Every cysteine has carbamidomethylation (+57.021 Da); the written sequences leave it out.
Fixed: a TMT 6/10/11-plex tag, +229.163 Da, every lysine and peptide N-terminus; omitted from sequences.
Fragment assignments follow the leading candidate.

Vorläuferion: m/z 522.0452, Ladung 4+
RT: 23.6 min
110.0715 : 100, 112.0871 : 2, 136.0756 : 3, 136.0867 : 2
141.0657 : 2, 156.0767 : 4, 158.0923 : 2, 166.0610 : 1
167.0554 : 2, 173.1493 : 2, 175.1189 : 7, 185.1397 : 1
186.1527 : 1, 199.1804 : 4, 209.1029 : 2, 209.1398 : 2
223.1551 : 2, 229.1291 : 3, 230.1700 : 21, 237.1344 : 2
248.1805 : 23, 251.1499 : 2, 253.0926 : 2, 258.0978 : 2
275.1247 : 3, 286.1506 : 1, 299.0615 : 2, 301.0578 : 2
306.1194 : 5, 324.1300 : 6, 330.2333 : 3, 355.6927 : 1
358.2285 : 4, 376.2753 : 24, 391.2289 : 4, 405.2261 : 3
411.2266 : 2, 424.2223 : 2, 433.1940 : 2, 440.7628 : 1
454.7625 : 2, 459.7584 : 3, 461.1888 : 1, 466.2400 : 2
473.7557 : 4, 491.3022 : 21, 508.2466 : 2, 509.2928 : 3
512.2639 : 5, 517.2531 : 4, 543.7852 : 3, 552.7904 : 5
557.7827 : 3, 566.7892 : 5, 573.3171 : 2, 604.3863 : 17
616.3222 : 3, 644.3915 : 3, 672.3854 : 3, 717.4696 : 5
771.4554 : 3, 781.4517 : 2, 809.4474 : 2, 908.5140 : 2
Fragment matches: 376.28 y1, 491.30 y2, 604.39 y3, 717.47 y4, 517.25 b8++, 566.79 b9++, 616.32 b10++, 508.25 b8-H2O++, 557.78 b9-H2O++, 209.10 internal HA, 209.14 internal VH-CO, 223.16 internal HL-CO, 237.13 internal VH, 251.15 internal HL, 253.09 internal DH, 275.12 internal HH, 461.19 internal DHHA, 110.07 H immonium, 230.17 tag ion
Proposed peptide: ADHHATNGVVHLIDK
Posterior probability: 99%
Modified residues: only the fixed ones
Elemental formula: C86[13C]8H151N25[15N]2O26
Monoisotopic mass: 2084.1533 Da
Share of listed intensity explained: 61%
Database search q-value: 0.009
Order not fixed by the main ion series: A1-G8

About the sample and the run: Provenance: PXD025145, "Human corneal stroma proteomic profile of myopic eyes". The sample was prepared from Homo sapiens. Recorded for this sample: run type: fraction series; material: corneal stroma tissue (surgical lenticule); clinical group: myopia; tmt channels: low myopia (3 pools) and high myopia (3 pools); fraction: fraction 8. Enzyme used for proteolysis: trypsin. Fragmentation by HCD; spectra measured on Q Exactive.